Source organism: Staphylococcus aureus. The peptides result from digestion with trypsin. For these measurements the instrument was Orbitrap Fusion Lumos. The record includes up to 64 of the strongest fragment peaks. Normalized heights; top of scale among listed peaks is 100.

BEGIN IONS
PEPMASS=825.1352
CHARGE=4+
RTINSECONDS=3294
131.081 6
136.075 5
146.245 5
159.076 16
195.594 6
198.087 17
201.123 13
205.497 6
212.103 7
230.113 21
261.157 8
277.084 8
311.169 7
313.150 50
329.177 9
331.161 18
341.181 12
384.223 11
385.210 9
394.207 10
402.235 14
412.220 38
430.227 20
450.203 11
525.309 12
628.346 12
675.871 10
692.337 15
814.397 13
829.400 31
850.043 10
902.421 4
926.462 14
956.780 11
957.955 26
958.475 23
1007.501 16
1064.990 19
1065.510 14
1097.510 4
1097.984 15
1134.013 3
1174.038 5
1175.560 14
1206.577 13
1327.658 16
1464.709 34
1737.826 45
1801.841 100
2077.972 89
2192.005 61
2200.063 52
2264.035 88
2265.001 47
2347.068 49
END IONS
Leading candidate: TGATVIGSAEM[Oxidation]ADYLSSYHGVENVHGM[Oxidation]NIGGK
Chance of being right: 90%
PTMs: oxidation on M11 and oxidation on M27
Chemical formula: C139H217N39O50S2
Theoretical neutral mass: 3296.5078 Da
Explained intensity: 68%
Cleavages seen: 14 of 31
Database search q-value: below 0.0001
Source protein: UPF0173 metal-dependent hydrolase SAV1707 (SAV1707, P67325)
Protein positions: 64-95
Species: Staphylococcus aureus
Neutral mass: 3296.512 Da
Residues the ladder does not order: T1-G2, I6-M11, A12-D13, G20-V24, G26-I29, G30-K32
Peaks accounted for:
131.081,y3++
136.075,immonium Y
159.076,b2+
201.123,internal-TV
212.103,b3-H2O+
230.113,b3+
261.157,y3+
277.084,internal-EM[Oxidation]
313.150,b4-H2O+
331.161,b4+
402.235,a5+
412.220,b5-H2O+
430.227,b5+
525.309,b6-H2O+
692.337,y7+
814.397,y15++
829.400,y8+
956.780,y27+++
957.955,y18++
1327.658,y13+
1464.709,y14+
1737.826,y17-CH4SO+
1801.841,y17+
2077.972,y19+
2192.005,b22-CH4SO+
2264.035,y21+
2347.068,y22-CH4SO+